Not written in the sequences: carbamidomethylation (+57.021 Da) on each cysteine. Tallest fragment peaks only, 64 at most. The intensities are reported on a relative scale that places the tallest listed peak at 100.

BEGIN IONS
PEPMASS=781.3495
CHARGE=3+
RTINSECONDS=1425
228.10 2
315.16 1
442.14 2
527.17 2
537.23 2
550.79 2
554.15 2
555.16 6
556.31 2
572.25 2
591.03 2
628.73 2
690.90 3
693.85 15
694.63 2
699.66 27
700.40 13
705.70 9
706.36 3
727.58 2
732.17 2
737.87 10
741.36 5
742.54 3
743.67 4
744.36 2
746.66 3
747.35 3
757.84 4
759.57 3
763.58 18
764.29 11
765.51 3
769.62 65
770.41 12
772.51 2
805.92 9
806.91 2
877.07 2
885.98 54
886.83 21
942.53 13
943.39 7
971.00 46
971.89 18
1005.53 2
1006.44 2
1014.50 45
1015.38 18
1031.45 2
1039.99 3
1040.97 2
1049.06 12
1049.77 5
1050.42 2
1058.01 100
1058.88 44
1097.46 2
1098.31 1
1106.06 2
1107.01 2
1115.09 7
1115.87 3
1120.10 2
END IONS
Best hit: LNSSGICETAETSCEATNNRK
Estimated probability: 99%
Molecular formula: C90H152N30O39S2
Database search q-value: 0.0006
Source protein: Prostate and testis expressed protein 14 (Pate14, Q3UN54)
Neutral mass: 2341.027 Da
Residues whose order the peaks leave open: A10-K21
Peak annotations: [(228.10, "b2"), (442.14, "b5-NH3"), (690.90, "y12^2"), (705.70, "y19^3"), (737.87, "y20-H2O^3"), (741.36, "y13^2"), (805.92, "y14^2"), (885.98, "y15^2"), (942.53, "y16^2"), (971.00, "y17^2"), (1014.50, "y18^2"), (1049.06, "y19-H2O^2"), (1058.01, "y19^2"), (1115.09, "y20^2")]

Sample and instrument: Sample organism: Mus musculus. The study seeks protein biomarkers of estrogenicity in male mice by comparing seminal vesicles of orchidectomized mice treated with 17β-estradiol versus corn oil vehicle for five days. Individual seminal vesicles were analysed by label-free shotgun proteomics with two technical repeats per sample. Sample conditions: strain: CD-1; material: seminal vesicle; health: orchidectomized; treatment: vehicle (corn oil); time: 5 days daily injection, 24 h after last dose. The protease here was trypsin. The instrument used was LTQ Orbitrap Velos. Fragment tolerance: 0.5 m/z.